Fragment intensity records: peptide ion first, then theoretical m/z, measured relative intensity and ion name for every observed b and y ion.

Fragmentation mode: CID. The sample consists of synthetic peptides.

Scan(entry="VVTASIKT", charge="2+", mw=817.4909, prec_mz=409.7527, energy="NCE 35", peak_list=[(719.430,2,"y7"),(699.440,27,"b7"),(620.361,100,"y6"),(571.345,13,"b6"),(519.314,6,"y5"),(458.261,2,"b5"),(448.277,7,"y4"),(371.229,3,"b4"),(361.245,2,"y3"),(350.224,28,"b7(2+)"),(310.684,3,"y6(2+)"),(300.192,5,"b3"),(248.160,3,"y2"),(199.144,34,"b2"),(120.066,5,"y1")])

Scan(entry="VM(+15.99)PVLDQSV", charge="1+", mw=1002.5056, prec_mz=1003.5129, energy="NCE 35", peak_list=[(904.444,1,"y8"),(886.434,20,"b8"),(799.402,21,"b7"),(757.409,100,"y7"),(671.343,6,"b6"),(561.288,4,"y5"),(556.316,10,"b5"),(443.232,6,"b4")])

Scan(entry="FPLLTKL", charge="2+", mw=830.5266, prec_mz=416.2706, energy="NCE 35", peak_list=[(700.439,9,"b6"),(684.465,13,"y6"),(587.413,36,"y5"),(572.344,4,"b5"),(474.329,13,"y4"),(471.297,4,"b4"),(361.245,8,"y3"),(358.213,6,"b3"),(350.723,4,"b6(2+)"),(342.736,65,"y6(2+)"),(294.210,4,"y5(2+)"),(260.197,2,"y2"),(245.128,100,"b2"),(132.102,2,"y1")])

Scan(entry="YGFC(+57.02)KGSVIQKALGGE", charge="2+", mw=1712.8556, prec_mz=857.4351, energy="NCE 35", peak_list=[(1346.710,2,"y13"),(1339.683,8,"b12"),(1268.646,20,"b11"),(1186.679,10,"y12"),(1140.551,27,"b10"),(1058.584,38,"y11"),(1012.492,45,"b9"),(1001.563,10,"y10"),(914.531,10,"y9"),(899.408,32,"b8"),(815.462,32,"y8"),(800.340,12,"b7"),(783.909,18,"b15(2+)"),(775.903,12,"y15(2+)"),(755.398,38,"b14(2+)"),(747.393,15,"y14(2+)"),(726.887,100,"b13(2+)"),(713.308,20,"b6"),(702.378,15,"y7"),(673.858,20,"y13(2+)"),(670.345,40,"b12(2+)"),(656.286,15,"b5"),(634.826,5,"b11(2+)"),(574.320,22,"y6"),(528.191,12,"b4"),(446.225,8,"y5"),(375.187,8,"y4"),(368.160,5,"b3")])

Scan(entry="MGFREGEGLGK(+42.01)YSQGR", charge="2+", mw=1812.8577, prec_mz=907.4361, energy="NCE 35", peak_list=[(1639.753,12,"b15"),(1582.732,5,"b14"),(1454.673,10,"b13"),(1367.641,24,"b12"),(1322.634,29,"y12"),(1204.578,28,"b11"),(1193.591,58,"y11"),(1136.569,8,"y10"),(1034.472,10,"b10"),(1007.527,100,"y9"),(977.451,18,"b9"),(950.505,11,"y8"),(864.367,7,"b8"),(841.916,4,"y15(2+)"),(837.421,30,"y7"),(820.380,8,"b15(2+)"),(813.405,5,"y14(2+)"),(807.345,63,"b7"),(791.870,1,"b14(2+)"),(780.400,7,"y6"),(739.871,6,"y13(2+)"),(727.840,1,"b13(2+)"),(684.324,4,"b12(2+)"),(678.303,6,"b6"),(661.820,2,"y12(2+)"),(621.281,15,"b5"),(610.294,15,"y5"),(602.793,2,"b11(2+)"),(517.740,2,"b10(2+)"),(492.239,13,"b4"),(489.229,1,"b9(2+)"),(447.231,10,"y4"),(360.199,2,"y3"),(336.138,2,"b3")])

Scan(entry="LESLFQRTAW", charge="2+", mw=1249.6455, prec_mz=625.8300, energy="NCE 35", peak_list=[(1137.569,2,"y9"),(1046.563,100,"b9"),(1008.526,72,"y8"),(975.526,36,"b8"),(921.494,13,"y7"),(874.478,20,"b7"),(808.410,74,"y6"),(718.377,11,"b6"),(661.342,50,"y5"),(590.318,10,"b5"),(569.288,6,"y9(2+)"),(533.283,48,"y4"),(523.785,46,"b9(2+)"),(504.767,13,"y8(2+)"),(488.267,5,"b8(2+)"),(461.251,2,"y7(2+)"),(443.250,11,"b4"),(437.743,2,"b7(2+)"),(404.709,5,"y6(2+)"),(377.182,5,"y3"),(331.174,2,"y5(2+)"),(330.166,17,"b3"),(276.134,19,"y2"),(243.134,25,"b2"),(205.097,29,"y1")])

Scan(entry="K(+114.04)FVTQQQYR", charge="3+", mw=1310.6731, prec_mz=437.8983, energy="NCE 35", peak_list=[(846.447,2,"b6"),(823.406,1,"y6"),(722.358,4,"y5"),(718.388,18,"b5"),(594.299,100,"y4"),(590.330,39,"b4"),(569.288,11,"b8(2+)"),(535.275,11,"y8(2+)"),(489.282,37,"b3"),(487.756,30,"b7(2+)"),(466.241,80,"y3"),(461.741,20,"y7(2+)"),(423.727,74,"b6(2+)"),(412.206,41,"y6(2+)"),(390.214,19,"b2"),(361.683,12,"y5(2+)"),(359.698,55,"b5(2+)"),(338.182,50,"y2"),(297.653,18,"y4(2+)"),(295.668,12,"b4(2+)"),(245.145,6,"b3(2+)"),(233.624,14,"y3(2+)"),(175.119,11,"y1")])

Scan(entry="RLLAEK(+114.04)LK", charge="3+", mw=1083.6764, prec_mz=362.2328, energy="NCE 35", peak_list=[(825.494,1,"b6"),(702.414,7,"y5"),(631.377,27,"y4"),(583.356,33,"b5"),(502.335,81,"y3"),(469.793,31,"b7(2+)"),(464.795,1,"y7(2+)"),(454.314,96,"b4"),(413.251,79,"b6(2+)"),(408.253,2,"y6(2+)"),(383.277,100,"b3"),(351.711,30,"y5(2+)"),(316.192,11,"y4(2+)"),(292.182,12,"b5(2+)"),(270.192,25,"b2"),(260.197,72,"y2"),(251.671,18,"y3(2+)"),(227.660,7,"b4(2+)"),(192.142,3,"b3(2+)"),(147.113,19,"y1")])